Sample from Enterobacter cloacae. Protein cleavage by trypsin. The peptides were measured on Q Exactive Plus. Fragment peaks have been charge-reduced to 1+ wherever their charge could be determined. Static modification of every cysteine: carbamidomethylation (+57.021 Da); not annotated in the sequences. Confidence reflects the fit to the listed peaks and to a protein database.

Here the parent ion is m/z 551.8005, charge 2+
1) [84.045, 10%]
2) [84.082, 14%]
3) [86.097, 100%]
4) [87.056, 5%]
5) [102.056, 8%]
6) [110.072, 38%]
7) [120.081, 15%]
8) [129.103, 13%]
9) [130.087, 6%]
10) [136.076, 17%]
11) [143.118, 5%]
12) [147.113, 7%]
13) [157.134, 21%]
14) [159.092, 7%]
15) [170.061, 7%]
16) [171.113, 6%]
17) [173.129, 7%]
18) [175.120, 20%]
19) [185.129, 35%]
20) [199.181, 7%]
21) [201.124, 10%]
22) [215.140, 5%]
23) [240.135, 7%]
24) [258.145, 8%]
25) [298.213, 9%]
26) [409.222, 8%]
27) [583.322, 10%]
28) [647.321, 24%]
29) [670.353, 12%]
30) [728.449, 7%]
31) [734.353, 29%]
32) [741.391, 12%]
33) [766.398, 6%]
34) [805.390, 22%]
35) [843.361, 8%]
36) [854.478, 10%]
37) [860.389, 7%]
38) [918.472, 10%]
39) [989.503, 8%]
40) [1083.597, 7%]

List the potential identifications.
{"IALASPDM(ox)IR": "98%"}

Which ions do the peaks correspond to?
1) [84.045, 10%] ?
2) [84.082, 14%] ?
3) [86.097, 100%] Imm-L/I
4) [87.056, 5%] ?
5) [102.056, 8%] ?
6) [110.072, 38%] ?
7) [120.081, 15%] ?
8) [129.103, 13%] ?
9) [130.087, 6%] ?
10) [136.076, 17%] ?
11) [143.118, 5%] ?
12) [147.113, 7%] ?
13) [157.134, 21%] a2
14) [159.092, 7%] ?
15) [170.061, 7%] ?
16) [171.113, 6%] ?
17) [173.129, 7%] ?
18) [175.120, 20%] y1
19) [185.129, 35%] b2
20) [199.181, 7%] ?
21) [201.124, 10%] ?
22) [215.140, 5%] ?
23) [240.135, 7%] ?
24) [258.145, 8%] ?
25) [298.213, 9%] b3
26) [409.222, 8%] ?
27) [583.322, 10%] y5-CH4SO
28) [647.321, 24%] y5
29) [670.353, 12%] y6-CH4SO
30) [728.449, 7%] ?
31) [734.353, 29%] y6
32) [741.391, 12%] y7-CH4SO
33) [766.398, 6%] ?
34) [805.390, 22%] y7
35) [843.361, 8%] ?
36) [854.478, 10%] y8-CH4SO
37) [860.389, 7%] ?
38) [918.472, 10%] y8
39) [989.503, 8%] y9
40) [1083.597, 7%] ?

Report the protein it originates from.
DNA-directed RNA polymerase subunit beta' (rpoC, A0A7H8UAG5), residues 22 to 31.

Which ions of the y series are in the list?
y1, y5, y6, y7, y8 and y9.

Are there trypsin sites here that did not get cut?
There are none.

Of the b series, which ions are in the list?
b2 and b3.